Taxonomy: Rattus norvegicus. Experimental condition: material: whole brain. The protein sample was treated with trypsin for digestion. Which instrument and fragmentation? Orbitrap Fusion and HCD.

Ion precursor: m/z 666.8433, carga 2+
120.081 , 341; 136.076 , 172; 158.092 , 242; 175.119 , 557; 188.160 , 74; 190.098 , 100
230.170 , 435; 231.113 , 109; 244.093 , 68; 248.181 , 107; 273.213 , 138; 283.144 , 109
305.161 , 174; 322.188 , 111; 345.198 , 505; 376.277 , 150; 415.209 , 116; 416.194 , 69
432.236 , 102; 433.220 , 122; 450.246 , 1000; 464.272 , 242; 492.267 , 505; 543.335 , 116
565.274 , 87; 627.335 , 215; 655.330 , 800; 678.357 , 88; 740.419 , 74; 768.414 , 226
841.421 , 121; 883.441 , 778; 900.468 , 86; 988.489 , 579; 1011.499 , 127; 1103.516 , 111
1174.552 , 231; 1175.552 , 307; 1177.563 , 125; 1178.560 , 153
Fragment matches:
mz,ion
175.119,y1+
322.188,y2+
450.246,y3+
565.274,y4+
678.357,y5+
841.421,y6+
988.489,y7+
345.198,b1+
492.267,b2+
655.330,b3+
768.414,b4+
883.441,b5+
1011.499,b6+
158.092,y1-NH3+
305.161,y2-NH3+
432.236,y3-H2O+
433.220,y3-NH3+
464.272,a2+
627.335,a3+
740.419,a4+
244.093,internal-DQ
120.081,F immonium
136.076,Y immonium
230.170,cleaved tag
Sequences that fit:
- [TMT6plex]-DFYLDQFR, 99%
Monoisotopic mass: 1331.6713 Da | Precursor mass error: +0.6 ppm | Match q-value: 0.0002 | Protein match: Glutamate receptor ionotropic, NMDA 2B (Grin2b, Q00960) | Position in protein: 1131-1138 | Organism: Rattus norvegicus | Precursor neutral mass: 1331.672 Da | Order taken from the database: none